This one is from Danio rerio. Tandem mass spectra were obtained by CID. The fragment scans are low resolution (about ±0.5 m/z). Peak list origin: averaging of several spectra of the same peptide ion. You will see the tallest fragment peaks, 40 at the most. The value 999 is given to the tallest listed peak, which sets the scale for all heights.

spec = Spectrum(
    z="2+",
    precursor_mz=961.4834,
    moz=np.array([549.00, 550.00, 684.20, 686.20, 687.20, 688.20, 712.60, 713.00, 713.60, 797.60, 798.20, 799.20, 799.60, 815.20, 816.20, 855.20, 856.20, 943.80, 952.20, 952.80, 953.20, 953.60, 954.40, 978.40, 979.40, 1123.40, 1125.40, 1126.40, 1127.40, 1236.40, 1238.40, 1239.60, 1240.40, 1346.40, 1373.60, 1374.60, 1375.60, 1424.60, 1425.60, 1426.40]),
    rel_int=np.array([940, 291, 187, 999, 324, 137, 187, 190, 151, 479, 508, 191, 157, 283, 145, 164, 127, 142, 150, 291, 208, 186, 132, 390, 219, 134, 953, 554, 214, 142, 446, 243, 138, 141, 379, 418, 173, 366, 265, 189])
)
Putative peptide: VLDGIWIFYEHPNYR [0.99]
Mods: none
Formula: C93H128N22O23
Theoretical neutral mass: 1920.9523 Da
Intensity explained: 70%
Bonds covered: 8 of 14
Ions assigned: 686.20: y5; 1125.40: y8; 549.00: y4; 1126.40: y8 M+1; 797.60: y12(2+) or b7; 1238.40: y9; 978.40: y7; 1373.60: b11; 1424.60: y10; 687.20: y5 M+1; 550.00: y4 M+1; 815.20: y6; 1425.60: y10 M+1; 1239.60: y9 M+1; 979.40: y7 M+1; 953.20: prec-NH3(2+); 713.00: y10(2+); 684.20: b6; 855.20: y13(2+); 952.20: prec-H2O(2+); 816.20: y6 M+1; 1236.40: b10